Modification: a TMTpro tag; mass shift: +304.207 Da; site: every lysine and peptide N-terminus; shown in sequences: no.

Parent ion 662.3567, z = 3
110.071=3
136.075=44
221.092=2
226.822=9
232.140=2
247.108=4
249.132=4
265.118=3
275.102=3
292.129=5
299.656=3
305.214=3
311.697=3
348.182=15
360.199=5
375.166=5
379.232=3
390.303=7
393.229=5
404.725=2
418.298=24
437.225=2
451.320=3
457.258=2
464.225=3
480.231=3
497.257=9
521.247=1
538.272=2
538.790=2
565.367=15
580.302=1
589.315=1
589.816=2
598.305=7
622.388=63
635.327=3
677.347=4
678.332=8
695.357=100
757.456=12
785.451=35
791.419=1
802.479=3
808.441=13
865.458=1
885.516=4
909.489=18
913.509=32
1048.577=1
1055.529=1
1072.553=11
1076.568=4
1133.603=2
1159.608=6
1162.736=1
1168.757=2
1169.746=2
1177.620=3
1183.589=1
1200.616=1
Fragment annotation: 695.357 = y6, 622.388 = b3, 136.075 = immonium Y, 785.451 = b4, 913.509 = b5, 418.298 = b1, 909.489 = y8, 348.182 = y6 2+, 565.367 = b2, 808.441 = y7, 757.456 = a4, 1072.553 = y9, 497.257 = y4, 678.332 = y6-NH3, 598.305 = y5, 390.303 = a1, 1159.608 = b7-H2O, 360.199 = y3, 292.129 = int YQ, 677.347 = y6-H2O, 249.132 = y4 2+, 1076.568 = b6, 247.108 = int YT-H2O, 885.516 = a5, 480.231 = y4-NH3, 110.071 = immonium H, 265.118 = int YT, 305.214 = tag ion, 299.656 = y5 2+, 1177.620 = b7, 464.225 = int PTHQ, 232.140 = y2, 404.725 = y7 2+, 221.092 = int GY, 1183.589 = y10-NH3, 1200.616 = y10, 521.247 = int PTHQG, 1055.529 = y9-NH3, 791.419 = y7-NH3, 1048.577 = a6
Top candidate: IFGYQYTIPTHQGR
Posterior probability: 99%
Alternatives: none found
PTMs: only the fixed ones; Formula: C86[13C]7H138N22[15N]2O24; Calculated mass: 1984.0491 Da; Explained intensity: 89%; Bonds covered: 12 of 13; Measured neutral mass: 1984.048 Da; Termini: one end was not made by the enzyme; Residues whose order the peaks leave open: G13-R14

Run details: Protein digestion was performed with trypsin. The instrument in this experiment was Orbitrap Fusion Lumos.